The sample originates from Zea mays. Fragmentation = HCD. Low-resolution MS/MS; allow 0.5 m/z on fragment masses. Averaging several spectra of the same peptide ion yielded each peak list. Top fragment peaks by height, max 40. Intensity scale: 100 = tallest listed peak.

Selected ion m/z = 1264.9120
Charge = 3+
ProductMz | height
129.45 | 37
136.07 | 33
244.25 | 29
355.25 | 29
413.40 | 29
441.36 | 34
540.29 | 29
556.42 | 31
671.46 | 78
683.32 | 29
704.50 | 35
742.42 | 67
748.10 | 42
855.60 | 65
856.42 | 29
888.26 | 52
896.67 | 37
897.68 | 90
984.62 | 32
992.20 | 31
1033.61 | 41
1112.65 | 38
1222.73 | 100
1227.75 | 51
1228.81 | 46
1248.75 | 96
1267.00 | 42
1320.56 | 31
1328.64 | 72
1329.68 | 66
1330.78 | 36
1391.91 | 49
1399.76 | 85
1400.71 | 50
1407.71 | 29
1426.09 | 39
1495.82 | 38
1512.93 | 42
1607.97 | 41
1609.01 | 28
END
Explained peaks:
  441.36 y3 +YMK
  556.42 y4 +D
  671.46 y5 +D
  742.42 y6 +A
  984.62 y8 +EL
  1112.65 y9 +Q
  1227.75 y10 +D
  1328.64 y11 +T
  1399.76 y12 +A
  1512.93 y13 +L
  413.40 b4
  1407.71 b14
  704.50 b14++
  748.10 b15++ +S
  1607.97 b16 +I
  888.26 b18-H2O++
  855.60 y7 or b9
  136.07 immonium Y
  1228.81 y10 13C
  1329.68 y11 13C
  1400.71 y12 13C
  1609.01 b16 13C
Best match: AVLETAAQAHGEDNSIQGMVEELATDQELADDYMK (prob. 99%)
Molecular formula: C158H250N42O62S2
Theoretical neutral mass: 3791.7142 Da
Backbone bonds with an ion: 14 of 34
Order not shown by the fragments: A1-E4, T5-N14, Q17-E22, E28-L29, Y33-K35